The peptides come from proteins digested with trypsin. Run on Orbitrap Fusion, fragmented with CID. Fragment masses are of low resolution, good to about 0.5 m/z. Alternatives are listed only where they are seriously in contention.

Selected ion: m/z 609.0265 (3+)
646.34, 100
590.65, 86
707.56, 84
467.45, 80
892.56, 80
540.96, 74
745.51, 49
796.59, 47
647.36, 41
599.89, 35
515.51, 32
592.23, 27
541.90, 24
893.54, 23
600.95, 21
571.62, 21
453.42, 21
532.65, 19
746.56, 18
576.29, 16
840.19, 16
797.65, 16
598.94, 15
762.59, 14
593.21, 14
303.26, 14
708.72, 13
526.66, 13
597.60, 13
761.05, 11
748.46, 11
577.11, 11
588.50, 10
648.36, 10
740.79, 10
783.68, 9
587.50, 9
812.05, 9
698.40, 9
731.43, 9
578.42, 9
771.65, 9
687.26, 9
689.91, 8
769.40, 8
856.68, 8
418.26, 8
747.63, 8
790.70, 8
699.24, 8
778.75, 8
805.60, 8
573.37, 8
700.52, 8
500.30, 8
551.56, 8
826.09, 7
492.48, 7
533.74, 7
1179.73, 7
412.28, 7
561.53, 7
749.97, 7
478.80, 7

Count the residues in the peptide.
The peptide has 17 residues.

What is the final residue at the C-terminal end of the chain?
The residue is lysine (K).

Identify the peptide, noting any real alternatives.
LGLKPSSLHFVPMSALK (99%)

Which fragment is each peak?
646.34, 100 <y_6>
590.65, 86 <b_11(2+)>
707.56, 84 <y_13(2+)>
467.45, 80 <b_9(2+)>
892.56, 80 <y_8>
540.96, 74 <b_10(2+)>
745.51, 49 <y_7>
796.59, 47 <b_8>
647.36, 41 <y_6+i>
599.89, 35 <n/a>
515.51, 32 <y_9(2+)>
592.23, 27 <n/a>
541.90, 24 <n/a>
893.54, 23 <y_8+i>
600.95, 21 <n/a>
571.62, 21 <y_16(3+) or y_10(2+)>
453.42, 21 <n/a>
532.65, 19 <n/a>
746.56, 18 <y_7+i>
576.29, 16 <n/a>
840.19, 16 <b_16(2+)>
797.65, 16 <b_8+i>
598.94, 15 <n/a>
762.59, 14 <n/a>
593.21, 14 <n/a>
303.26, 14 <n/a>
708.72, 13 <n/a>
526.66, 13 <n/a>
597.60, 13 <n/a>
761.05, 11 <n/a>
748.46, 11 <n/a>
577.11, 11 <n/a>
588.50, 10 <n/a>
648.36, 10 <n/a>
740.79, 10 <n/a>
783.68, 9 <b_15(2+)>
587.50, 9 <n/a>
812.05, 9 <n/a>
698.40, 9 <n/a>
731.43, 9 <n/a>
578.42, 9 <b_6-H2O>
771.65, 9 <y_14(2+)>
687.26, 9 <n/a>
689.91, 8 <n/a>
769.40, 8 <n/a>
856.68, 8 <y_16(2+)>
418.26, 8 <y_4>
747.63, 8 <n/a>
790.70, 8 <n/a>
699.24, 8 <n/a>
778.75, 8 <n/a>
805.60, 8 <n/a>
573.37, 8 <n/a>
700.52, 8 <n/a>
500.30, 8 <n/a>
551.56, 8 <n/a>
826.09, 7 <n/a>
492.48, 7 <b_5-NH3>
533.74, 7 <n/a>
1179.73, 7 <b_11>
412.28, 7 <b_4>
561.53, 7 <n/a>
749.97, 7 <n/a>
478.80, 7 <n/a>